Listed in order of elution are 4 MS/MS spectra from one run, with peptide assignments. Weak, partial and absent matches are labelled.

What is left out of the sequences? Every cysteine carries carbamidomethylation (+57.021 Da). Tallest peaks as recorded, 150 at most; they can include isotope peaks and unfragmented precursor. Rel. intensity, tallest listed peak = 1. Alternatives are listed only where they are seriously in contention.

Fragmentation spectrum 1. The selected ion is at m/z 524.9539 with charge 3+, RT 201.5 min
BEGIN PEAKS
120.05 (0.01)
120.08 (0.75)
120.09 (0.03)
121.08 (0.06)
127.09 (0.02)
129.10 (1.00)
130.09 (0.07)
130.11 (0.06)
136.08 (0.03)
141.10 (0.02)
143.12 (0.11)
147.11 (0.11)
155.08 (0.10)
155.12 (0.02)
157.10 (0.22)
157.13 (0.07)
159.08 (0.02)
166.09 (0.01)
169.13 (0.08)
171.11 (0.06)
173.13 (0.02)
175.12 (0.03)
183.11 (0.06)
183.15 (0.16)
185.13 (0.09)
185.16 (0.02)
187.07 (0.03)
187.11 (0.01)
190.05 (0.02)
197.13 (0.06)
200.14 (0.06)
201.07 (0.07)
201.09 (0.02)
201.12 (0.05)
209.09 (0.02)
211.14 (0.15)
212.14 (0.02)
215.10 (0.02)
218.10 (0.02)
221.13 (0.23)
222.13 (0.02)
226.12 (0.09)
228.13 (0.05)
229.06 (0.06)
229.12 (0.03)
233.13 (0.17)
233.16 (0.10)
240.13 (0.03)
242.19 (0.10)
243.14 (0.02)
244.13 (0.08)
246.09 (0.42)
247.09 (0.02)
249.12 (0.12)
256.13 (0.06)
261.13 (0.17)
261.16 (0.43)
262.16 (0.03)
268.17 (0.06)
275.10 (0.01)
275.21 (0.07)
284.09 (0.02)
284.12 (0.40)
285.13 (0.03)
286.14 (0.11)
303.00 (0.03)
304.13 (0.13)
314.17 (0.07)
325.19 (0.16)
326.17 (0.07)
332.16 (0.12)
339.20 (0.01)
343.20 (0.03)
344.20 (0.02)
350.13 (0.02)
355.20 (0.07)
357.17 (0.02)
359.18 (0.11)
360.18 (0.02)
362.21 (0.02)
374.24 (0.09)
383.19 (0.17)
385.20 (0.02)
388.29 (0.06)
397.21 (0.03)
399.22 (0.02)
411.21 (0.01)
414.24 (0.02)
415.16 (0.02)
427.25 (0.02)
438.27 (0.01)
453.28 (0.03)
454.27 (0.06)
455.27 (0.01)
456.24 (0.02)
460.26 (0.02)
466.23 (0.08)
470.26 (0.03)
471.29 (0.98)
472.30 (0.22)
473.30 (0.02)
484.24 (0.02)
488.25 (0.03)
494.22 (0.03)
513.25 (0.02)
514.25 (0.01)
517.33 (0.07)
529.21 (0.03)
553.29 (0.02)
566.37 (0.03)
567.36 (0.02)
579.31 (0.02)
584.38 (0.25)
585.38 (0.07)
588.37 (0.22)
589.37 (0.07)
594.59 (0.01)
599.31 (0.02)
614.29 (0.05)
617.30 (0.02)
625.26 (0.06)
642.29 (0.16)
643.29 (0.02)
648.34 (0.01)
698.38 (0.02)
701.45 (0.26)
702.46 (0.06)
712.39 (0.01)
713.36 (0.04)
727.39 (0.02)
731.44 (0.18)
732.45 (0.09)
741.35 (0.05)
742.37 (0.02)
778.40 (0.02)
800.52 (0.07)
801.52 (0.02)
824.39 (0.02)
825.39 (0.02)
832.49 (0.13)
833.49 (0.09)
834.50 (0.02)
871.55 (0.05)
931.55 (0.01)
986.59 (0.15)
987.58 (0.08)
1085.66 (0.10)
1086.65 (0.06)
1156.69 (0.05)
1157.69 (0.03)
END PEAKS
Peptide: MNLPGEVTFLPLNK (prob. 0.99)
Calculated mass: 1571.8382 Da | Cleavages seen: 11 of 13 | Source protein: Structural maintenance of chromosomes protein 3 (SMC3, Q9UQE7)
Peak identities:
| m/z | ion |
|---|---|
| 129.10 | y1-H2O |
| 471.29 | y4 |
| 120.08 | F immonium |
| 261.16 | y2 |
| 246.09 | b2 |
| 284.12 | int(PGE) |
| 584.38 | y5 |
| 472.30 | y4 isotope |
| 731.44 | y6 |
| 383.19 | int(PGEV) |
| 325.19 | int(NLP) |
| 642.29 | b6 |
| 832.49 | y7 |
| 286.14 | int(GEV) |
| 147.11 | y1 |
| 359.18 | b3 |
| 374.24 | y3 |
| 833.49 | y7 isotope |
| 732.45 | y6 isotope |
| 244.13 | y2-NH3 |
| 130.09 | y1-NH3 |
| 585.38 | y5 isotope |
| 130.11 | y1-H2O isotope |
| 625.26 | b6-NH3 |
| 268.17 | int(LPG) |
| 454.27 | y4-NH3 |
| 121.08 | F immonium isotope |
| 229.06 | b2-NH3 |
| 614.29 | a6 |
| 741.35 | b7 |
| 713.36 | a7 |
| 453.28 | y4-H2O |
| 285.13 | int(PGE) isotope |
| 397.21 | int(LPGE) |
| 262.16 | y2 isotope |
| 567.36 | y5-NH3 |
| 643.29 | b6 isotope |
| 824.39 | b8-H2O |
| 473.30 | y4 2nd isotope |
| 362.21 | int(TFL) |
| 834.50 | y7 2nd isotope |
| 247.09 | b2 isotope |
| 484.24 | int(PGEVT) |
| 344.20 | int(TFL-H2O) |
| 218.10 | a2 |
| 360.18 | b3 isotope |
| 825.39 | b8-H2O isotope |
| 513.25 | b5 |
| 455.27 | y4-NH3 isotope |
| 438.27 | int(LPLN) |

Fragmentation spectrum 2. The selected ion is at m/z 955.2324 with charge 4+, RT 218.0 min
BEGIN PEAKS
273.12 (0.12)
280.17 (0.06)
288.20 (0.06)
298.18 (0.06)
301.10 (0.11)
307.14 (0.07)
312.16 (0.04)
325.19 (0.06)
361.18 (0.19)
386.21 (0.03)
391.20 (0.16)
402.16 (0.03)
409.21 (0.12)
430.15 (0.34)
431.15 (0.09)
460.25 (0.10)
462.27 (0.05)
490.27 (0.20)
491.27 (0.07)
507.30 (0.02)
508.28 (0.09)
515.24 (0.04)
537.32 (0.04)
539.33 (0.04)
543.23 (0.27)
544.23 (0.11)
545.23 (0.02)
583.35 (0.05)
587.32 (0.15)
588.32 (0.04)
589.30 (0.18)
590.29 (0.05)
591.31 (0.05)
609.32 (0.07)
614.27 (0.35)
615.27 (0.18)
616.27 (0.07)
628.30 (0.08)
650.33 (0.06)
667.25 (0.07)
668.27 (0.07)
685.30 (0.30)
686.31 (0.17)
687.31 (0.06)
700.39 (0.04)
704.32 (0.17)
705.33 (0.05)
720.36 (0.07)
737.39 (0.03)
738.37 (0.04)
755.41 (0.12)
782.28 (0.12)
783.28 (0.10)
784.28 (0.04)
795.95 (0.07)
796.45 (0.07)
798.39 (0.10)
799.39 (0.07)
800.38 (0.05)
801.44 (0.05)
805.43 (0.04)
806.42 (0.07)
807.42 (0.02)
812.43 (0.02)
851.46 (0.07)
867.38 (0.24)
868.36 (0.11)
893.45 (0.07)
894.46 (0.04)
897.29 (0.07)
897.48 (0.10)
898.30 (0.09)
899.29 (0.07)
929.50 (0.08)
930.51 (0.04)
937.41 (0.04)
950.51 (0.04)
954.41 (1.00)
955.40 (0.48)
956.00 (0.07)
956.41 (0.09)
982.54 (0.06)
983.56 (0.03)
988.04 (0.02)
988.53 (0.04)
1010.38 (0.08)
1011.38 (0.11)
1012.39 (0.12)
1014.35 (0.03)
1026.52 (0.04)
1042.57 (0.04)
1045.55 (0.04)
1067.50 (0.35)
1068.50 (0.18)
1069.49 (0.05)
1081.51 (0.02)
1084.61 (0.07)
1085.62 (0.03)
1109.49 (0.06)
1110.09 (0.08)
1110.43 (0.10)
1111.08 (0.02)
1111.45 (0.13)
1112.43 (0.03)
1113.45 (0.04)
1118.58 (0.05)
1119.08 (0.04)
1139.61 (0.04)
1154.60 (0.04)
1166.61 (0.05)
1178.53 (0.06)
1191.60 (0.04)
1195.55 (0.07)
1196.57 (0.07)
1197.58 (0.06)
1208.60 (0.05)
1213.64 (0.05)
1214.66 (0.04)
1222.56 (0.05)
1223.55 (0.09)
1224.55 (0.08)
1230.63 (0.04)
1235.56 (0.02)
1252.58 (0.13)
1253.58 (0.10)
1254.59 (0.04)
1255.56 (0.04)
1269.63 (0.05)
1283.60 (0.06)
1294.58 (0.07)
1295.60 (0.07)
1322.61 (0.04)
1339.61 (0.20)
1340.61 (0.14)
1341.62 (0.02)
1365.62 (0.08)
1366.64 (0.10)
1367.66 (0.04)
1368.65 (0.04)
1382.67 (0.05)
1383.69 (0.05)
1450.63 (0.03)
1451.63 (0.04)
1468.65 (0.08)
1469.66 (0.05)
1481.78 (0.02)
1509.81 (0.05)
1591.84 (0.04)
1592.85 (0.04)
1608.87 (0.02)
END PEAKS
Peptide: QPVTVTELVDSGILRPSTVN(deam)ELESGQISYDEVGER (prob. 0.60) / Q(deam)PVTVTELVDSGILRPSTVNELESGQISYDEVGER (prob. 0.20) / QPVTVTELVDSGILRPSTVNELESGQISYDEVGER with an M+1 precursor (prob. 0.10)
Source protein: Desmoplakin (DSP, P15924)
Peak identities (first sequence):
| m/z | ion |
|---|---|
| 1067.50 | y9 |
| 867.38 | y7 |
| 1339.61 | y12 |
| 361.18 | y3 |
| 1068.50 | y9 isotope |
| 589.30 | y5 |
| 704.32 | y6 |
| 1340.61 | y12 isotope |
| 1252.58 | y11 |
| 273.12 | int(SGQ) |
| 409.21 | b4-NH3 |
| 460.25 | y4 |
| 1253.58 | y11 isotope |
| 508.28 | b5-NH3 |
| 1110.09 | b21-H2O²⁺ |
| 1468.65 | y13 |
| 1195.55 | y10 |
| 795.95 | b15-H2O²⁺ |
| 796.45 | b15-H2O²⁺ isotope |
| 609.32 | b6-NH3 |
| 851.46 | b8-NH3 |
| 1178.53 | y10-NH3 |
| 280.17 | int(PVT-H2O) |
| 298.18 | int(PVT) |
| 325.19 | b3 |
| 1166.61 | b22-H2O²⁺ |
| 1208.60 | b12-H2O |
| 590.29 | y5 isotope |
| 1469.66 | y13 isotope |
| 705.33 | y6 isotope |
| 1045.55 | b20-H2O²⁺ |
| 988.53 | b19-NH3²⁺ |
| 950.51 | b9-NH3 |
| 1368.65 | y25²⁺ |
| 1230.63 | y34³⁺ |
| 738.37 | b7-NH3 |
| 1254.59 | y11 2nd isotope |
| 1451.63 | y13-NH3 |
| 1450.63 | y13-H2O |
| 737.39 | b7-H2O |
| 507.30 | b5-H2O |
| 1235.56 | y11-NH3 |
| 1341.62 | y12 2nd isotope |
| 988.04 | b19-H2O²⁺ |

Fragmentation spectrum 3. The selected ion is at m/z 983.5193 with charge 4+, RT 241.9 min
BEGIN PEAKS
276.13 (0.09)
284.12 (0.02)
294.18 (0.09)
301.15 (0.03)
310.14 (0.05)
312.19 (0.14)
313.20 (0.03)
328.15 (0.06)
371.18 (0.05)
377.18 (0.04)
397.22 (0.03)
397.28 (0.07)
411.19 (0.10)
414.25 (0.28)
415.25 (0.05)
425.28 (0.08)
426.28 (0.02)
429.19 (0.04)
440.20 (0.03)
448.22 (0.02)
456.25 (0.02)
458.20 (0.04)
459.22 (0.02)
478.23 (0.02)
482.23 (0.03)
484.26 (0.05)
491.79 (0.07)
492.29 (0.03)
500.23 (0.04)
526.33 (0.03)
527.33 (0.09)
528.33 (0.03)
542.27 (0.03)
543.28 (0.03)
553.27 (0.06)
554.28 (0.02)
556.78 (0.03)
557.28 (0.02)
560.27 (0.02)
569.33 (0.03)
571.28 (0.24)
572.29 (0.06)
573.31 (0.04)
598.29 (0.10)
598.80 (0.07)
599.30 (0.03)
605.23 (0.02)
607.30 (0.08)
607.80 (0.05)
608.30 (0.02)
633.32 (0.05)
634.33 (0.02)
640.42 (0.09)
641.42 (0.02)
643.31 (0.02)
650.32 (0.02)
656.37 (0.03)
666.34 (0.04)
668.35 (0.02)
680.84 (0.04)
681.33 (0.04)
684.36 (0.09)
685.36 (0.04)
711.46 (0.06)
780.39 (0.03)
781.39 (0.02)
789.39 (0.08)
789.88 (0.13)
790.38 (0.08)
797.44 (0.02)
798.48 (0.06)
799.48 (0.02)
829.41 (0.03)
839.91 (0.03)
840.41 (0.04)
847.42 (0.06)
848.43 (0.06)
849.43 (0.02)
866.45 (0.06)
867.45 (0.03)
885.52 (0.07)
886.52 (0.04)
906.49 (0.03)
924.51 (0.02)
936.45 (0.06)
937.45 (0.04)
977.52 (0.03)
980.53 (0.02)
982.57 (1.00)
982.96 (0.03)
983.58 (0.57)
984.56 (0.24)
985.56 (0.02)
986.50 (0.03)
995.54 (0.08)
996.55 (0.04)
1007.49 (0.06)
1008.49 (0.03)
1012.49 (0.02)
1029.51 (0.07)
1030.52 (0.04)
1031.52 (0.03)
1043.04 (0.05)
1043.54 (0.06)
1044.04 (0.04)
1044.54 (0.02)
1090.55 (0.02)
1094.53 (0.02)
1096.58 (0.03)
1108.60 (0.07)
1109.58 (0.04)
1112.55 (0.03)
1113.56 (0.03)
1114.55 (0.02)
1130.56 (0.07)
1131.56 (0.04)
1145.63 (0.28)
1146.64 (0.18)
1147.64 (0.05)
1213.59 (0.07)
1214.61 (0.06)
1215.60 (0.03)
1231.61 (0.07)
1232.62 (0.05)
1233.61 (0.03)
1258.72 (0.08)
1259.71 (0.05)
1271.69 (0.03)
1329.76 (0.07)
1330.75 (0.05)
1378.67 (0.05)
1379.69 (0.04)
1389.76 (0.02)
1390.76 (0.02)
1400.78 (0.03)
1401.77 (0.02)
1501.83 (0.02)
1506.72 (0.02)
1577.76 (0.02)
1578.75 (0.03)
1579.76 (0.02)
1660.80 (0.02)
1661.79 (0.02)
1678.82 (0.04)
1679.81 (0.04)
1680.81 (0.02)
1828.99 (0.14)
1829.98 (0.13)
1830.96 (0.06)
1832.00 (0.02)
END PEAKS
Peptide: LPCLSPPTYTTFQATPTLIPTETAALYPSSALLPAAR (prob. 0.98)
Calculated mass: 3930.0489 Da | Cleavages seen: 25 of 36 | Source protein: Epithelial splicing regulatory protein 2 (ESRP2, Q9H6T0)
Peak identities:
| m/z | ion |
|---|---|
| 1145.63 | y11 |
| 414.25 | y4 |
| 571.28 | b5 |
| 1146.64 | y11 isotope |
| 1828.99 | y18 |
| 312.19 | y6-NH3²⁺ |
| 527.33 | y5 |
| 276.13 | int(FQ) |
| 640.42 | y6 |
| 1258.72 | y12 |
| 425.28 | int(PTLI) |
| 1029.51 | b9 |
| 1329.76 | y13 |
| 1213.59 | b11-H2O |
| 885.52 | y9 |
| 1231.61 | b11 |
| 491.79 | y10²⁺ |
| 1130.56 | b10 |
| 798.48 | y8 |
| 866.45 | b8 |
| 848.43 | b8-H2O |
| 572.29 | b5 isotope |
| 328.15 | int(PTE) |
| 1214.61 | b11-H2O isotope |
| 711.46 | y7 |
| 1147.64 | y11 2nd isotope |
| 310.14 | int(PTE-H2O) |
| 415.25 | y4 isotope |
| 1232.62 | b11 isotope |
| 484.26 | b4 |
| 1259.71 | y12 isotope |
| 1378.67 | b12 |
| 371.18 | b3 |
| 1678.82 | b15 |
| 1679.81 | b15 isotope |
| 500.23 | int(PTETA) |
| 573.31 | y11²⁺ |
| 1030.52 | b9 isotope |
| 1131.56 | b10 isotope |
| 377.18 | int(TFQ) |
| 886.52 | y9 isotope |
| 301.15 | int(QAT) |
| 1112.55 | b10-H2O |
| 1578.75 | b14 isotope |
| 492.29 | y10²⁺ isotope |
| 1113.56 | b10-H2O isotope |
| 1400.78 | y14 |
| 656.37 | y13-H2O²⁺ |
| 1215.60 | b11-H2O 2nd isotope |
| 397.22 | y4-NH3 |
| 906.49 | y18-NH3²⁺ |
| 867.45 | b8 isotope |
| 569.33 | int(PSSALL) |
| 528.33 | y5 isotope |
| 1031.52 | b9 2nd isotope |
| 456.25 | int(PSSAL) |
| 426.28 | int(PTLI) isotope |
| 849.43 | b8-H2O isotope |
| 560.27 | int(PPTYT) |
| 1501.83 | y15 |
| 1660.80 | b15-H2O |
| 1577.76 | b14 |
| 1579.76 | b14 2nd isotope |
| 799.48 | y8 isotope |
| 459.22 | int(PPTY) |
| 668.35 | b6 |
| 448.22 | int(TFQA) |
| 641.42 | y6 isotope |
| 650.32 | b6-H2O |
| 1506.72 | b13 |
| 478.23 | int(TTFQ) |
| 1680.81 | b15 2nd isotope |

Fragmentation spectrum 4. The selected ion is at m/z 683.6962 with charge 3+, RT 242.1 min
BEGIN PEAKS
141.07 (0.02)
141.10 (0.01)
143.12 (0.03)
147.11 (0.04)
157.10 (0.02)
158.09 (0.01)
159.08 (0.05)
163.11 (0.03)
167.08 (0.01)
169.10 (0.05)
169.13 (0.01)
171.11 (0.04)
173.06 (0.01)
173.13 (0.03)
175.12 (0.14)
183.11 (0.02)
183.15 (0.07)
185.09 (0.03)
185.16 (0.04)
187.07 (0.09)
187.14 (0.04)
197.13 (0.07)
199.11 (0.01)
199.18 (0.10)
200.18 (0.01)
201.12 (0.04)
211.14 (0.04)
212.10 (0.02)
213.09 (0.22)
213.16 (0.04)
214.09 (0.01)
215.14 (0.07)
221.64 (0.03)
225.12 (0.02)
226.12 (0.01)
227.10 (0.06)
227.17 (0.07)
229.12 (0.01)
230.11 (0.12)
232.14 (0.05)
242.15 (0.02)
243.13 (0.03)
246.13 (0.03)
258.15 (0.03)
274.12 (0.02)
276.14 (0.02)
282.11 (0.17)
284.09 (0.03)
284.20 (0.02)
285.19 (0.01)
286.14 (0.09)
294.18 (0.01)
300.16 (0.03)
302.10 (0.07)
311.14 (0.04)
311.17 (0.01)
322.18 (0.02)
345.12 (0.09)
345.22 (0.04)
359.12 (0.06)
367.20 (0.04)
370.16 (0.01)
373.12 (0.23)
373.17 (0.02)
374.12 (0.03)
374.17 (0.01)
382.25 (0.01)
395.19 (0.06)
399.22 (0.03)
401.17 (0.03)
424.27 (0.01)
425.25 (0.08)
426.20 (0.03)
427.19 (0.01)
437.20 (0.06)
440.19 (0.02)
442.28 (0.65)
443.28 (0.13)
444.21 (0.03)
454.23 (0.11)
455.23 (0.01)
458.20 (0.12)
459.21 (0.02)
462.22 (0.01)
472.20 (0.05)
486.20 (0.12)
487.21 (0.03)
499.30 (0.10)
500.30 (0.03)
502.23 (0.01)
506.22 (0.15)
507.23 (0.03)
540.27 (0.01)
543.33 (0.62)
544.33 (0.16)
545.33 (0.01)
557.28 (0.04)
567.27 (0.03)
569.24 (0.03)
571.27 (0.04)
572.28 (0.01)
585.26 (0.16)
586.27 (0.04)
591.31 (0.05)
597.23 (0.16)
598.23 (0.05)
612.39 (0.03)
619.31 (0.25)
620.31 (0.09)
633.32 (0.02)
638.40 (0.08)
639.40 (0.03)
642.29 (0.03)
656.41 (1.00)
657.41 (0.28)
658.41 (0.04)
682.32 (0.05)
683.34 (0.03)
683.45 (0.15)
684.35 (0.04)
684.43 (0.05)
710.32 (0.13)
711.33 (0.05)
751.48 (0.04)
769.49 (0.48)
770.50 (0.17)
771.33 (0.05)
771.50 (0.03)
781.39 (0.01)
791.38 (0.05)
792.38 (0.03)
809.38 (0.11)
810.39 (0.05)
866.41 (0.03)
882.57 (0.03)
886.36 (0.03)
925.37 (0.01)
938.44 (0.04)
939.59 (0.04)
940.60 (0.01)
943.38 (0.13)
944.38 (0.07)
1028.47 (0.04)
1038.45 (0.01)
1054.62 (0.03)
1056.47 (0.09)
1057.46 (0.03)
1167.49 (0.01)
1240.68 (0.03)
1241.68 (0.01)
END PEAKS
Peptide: (pyro)-QLPDCIVGEDGLILTPLGR (prob. 0.99)
Calculated mass: 2048.0612 Da | Cleavages seen: 17 of 18 | Source protein: Sphingomyelin phosphodiesterase 4 (SMPD4, Q9NXE4)
Peak identities:
| m/z | ion |
|---|---|
| 656.41 | y6 |
| 442.28 | y4 |
| 543.33 | y5 |
| 769.49 | y7 |
| 657.41 | y6 isotope |
| 373.12 | int(PDC) |
| 213.09 | int(PD) |
| 770.50 | y7 isotope |
| 597.23 | b5 |
| 544.33 | y5 isotope |
| 175.12 | y1 |
| 710.32 | b6 |
| 443.28 | y4 isotope |
| 486.20 | int(LPDC) |
| 809.38 | b7 |
| 199.18 | int(LI-CO) |
| 187.07 | int(GE) |
| 286.14 | int(VGE) |
| 638.40 | y6-H2O |
| 425.25 | y4-NH3 |
| 302.10 | int(GED) |
| 197.13 | a2 |
| 227.17 | int(LI) |
| 183.15 | int(LP-CO) |
| 215.14 | int(LT) |
| 359.12 | int(GEDG) |
| 437.20 | b4 |
| 682.32 | a6 |
| 791.38 | b7-H2O |
| 711.33 | b6 isotope |
| 159.08 | int(GE-CO) |
| 810.39 | b7 isotope |
| 232.14 | y2 |
| 598.23 | b5 isotope |
| 187.14 | int(LT-CO) |
| 211.14 | int(LP) |
| 185.16 | int(IV-CO) |
| 171.11 | int(GL) |
| 345.22 | y3 |
| 939.59 | y9 |
| 751.48 | y7-H2O |
| 213.16 | int(IV) |
| 658.41 | y6 2nd isotope |
| 882.57 | y8 |
| 246.13 | int(CI-CO) |
| 771.50 | y7 2nd isotope |
| 1054.62 | y10 |
| 642.29 | int(PDCIVG) |
| 221.64 | y4²⁺ |
| 569.24 | a5 |
| 399.22 | int(IVGE) |
| 866.41 | b8 |
| 284.09 | int(GED-H2O) |
| 792.38 | b7-H2O isotope |
| 639.40 | y6-H2O isotope |
| 374.12 | int(PDC) isotope |
| 401.17 | int(VGED) |
| 143.12 | int(GL-CO) |
| 487.21 | int(LPDC) isotope |
| 185.09 | int(PD-CO) |
| 225.12 | b2 |
| 157.10 | int(VG) |
| 284.20 | int(GLI) |
| 274.12 | int(CI) |
| 322.18 | b3 |
| 158.09 | y1-NH3 |
| 199.11 | int(TP) |
| 294.18 | a3 |
| 781.39 | a7 |
| 173.06 | int(DG) |
| 214.09 | int(PD) isotope |
| 424.27 | y4-H2O |
| 940.60 | y9 isotope |
| 545.33 | y5 2nd isotope |
| 200.18 | int(LI-CO) isotope |
| 1167.49 | b11 |

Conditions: Sample origin: Homo sapiens. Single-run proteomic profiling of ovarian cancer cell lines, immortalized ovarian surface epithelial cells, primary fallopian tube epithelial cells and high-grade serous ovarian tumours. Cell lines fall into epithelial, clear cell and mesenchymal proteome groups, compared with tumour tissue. Recorded for this sample: material: cell line; strain: JHOS4. The protease used was trypsin. Fragmentation was done with HCD.